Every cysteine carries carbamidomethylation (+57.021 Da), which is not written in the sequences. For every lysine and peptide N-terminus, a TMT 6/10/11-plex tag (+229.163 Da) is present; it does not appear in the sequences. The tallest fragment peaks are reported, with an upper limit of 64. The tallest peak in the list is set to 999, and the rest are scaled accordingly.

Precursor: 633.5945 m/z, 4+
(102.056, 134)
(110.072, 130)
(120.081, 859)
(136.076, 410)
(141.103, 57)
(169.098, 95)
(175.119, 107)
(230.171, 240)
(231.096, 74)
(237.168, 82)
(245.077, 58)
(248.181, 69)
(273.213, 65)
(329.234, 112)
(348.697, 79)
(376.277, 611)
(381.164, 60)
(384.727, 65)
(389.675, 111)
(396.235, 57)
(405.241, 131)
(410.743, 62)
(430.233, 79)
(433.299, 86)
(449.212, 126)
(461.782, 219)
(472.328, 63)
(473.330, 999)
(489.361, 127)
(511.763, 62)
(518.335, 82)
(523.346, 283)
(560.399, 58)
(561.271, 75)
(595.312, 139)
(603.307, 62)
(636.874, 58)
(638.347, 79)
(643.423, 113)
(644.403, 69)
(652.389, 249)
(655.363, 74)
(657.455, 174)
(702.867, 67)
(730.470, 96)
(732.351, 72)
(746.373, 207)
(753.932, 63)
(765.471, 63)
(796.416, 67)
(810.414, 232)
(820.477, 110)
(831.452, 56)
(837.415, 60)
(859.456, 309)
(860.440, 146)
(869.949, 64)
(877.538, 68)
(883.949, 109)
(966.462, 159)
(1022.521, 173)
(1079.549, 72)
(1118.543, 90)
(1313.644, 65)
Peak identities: 102.056 is E immonium, 120.081 is F immonium, 230.171 is cleaved tag, 376.277 is y1, 523.346 is y2, 561.271 is b3, 638.347 is b7++, 652.389 is y3, 702.867 is b8++, 765.471 is y4, 810.414 is b10++, 883.949 is b11++
Top hit: DTDIEKDESQFLEFK
Confidence in the match: confident, 99%
Modified residues: only the fixed ones; Explained intensity: 32%; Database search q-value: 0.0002; From protein: Sterile alpha motif domain containing 9 like (Samd9l, A0A8I6AKY8); Taxon: Rattus norvegicus; Neutral mass: 2530.349 Da; Order not fixed by the main ion series: D1-D3, I4-D7, S9-Q10

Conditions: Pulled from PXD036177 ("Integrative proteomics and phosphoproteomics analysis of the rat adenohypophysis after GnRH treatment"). The sample originates from Rattus norvegicus. Recorded for this sample: material: adenohypophysis; multiplexed conditions: negative control and GnRH (gonadorelin) treated. Peptides were generated by digestion with trypsin. Spectra from Q Exactive HF, fragmentation method HCD.